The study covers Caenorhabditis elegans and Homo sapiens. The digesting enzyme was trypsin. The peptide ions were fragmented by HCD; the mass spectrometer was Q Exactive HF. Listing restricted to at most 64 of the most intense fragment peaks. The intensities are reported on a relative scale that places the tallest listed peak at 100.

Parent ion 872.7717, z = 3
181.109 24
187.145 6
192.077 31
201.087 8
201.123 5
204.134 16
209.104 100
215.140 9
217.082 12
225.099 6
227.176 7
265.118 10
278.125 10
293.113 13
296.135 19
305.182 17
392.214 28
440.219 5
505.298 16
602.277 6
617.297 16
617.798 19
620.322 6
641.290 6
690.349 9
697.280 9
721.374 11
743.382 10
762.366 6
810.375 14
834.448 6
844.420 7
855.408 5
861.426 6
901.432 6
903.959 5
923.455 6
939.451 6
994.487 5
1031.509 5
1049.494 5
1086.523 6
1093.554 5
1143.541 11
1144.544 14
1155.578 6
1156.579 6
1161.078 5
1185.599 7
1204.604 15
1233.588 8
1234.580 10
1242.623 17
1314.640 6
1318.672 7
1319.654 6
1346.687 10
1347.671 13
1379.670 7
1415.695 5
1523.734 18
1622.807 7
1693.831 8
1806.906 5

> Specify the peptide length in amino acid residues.
A total of 26 residues.

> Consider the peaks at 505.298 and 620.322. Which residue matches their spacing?
A gap of 115.024 fits aspartate (D), residue mass 115.027.

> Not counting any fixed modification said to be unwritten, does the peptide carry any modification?
Modifications to report: none.

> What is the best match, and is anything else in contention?
1) AHSTADNILAVGSHGSTYITDISTGK (0.99)

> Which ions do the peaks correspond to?
y2 +GK 204.134, y3 +T 305.182, y4 +S 392.214, y5 +I 505.298, y6 +D 620.322, y7 +T 721.374, y8 +I 834.448, y11 +STY 1185.599, y12 +G 1242.623, y13 +H 1379.670, y13²⁺ 690.349, y15 +GS 1523.734, y15²⁺ 762.366, y16 +V 1622.807, y17 +A 1693.831, y18 +L 1806.906, y18²⁺ 903.959, y23²⁺ 1161.078, y24²⁺ +S 1204.604, b2 +AH 209.104, b3 +S 296.135, b7 697.280, b8 +I 810.375, b9 +L 923.455, b10 +A 994.487, b11 +V 1093.554, b23²⁺ 1156.579, b3-H2O 278.125, b19-H2O²⁺ 939.451, a2 181.109, internal-IT-CO 187.145, internal-IS 201.123, internal-IT 215.140, internal-TD 217.082, internal-HS 225.099, internal-IL 227.176, internal-TY 265.118

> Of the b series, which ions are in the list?
b2, b3, b7, b8, b9, b10, b11 and b23.

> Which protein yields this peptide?
Coronin-7 (pod-1, K8ESK9, Caenorhabditis elegans), residues 180 to 205.

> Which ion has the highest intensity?
m/z 209.104 is assigned as b2, that is, the first 2 residues (AH), charge 1+.

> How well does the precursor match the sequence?
Using the theoretical m/z of 872.7682, one obtains an error of +4.0 ppm.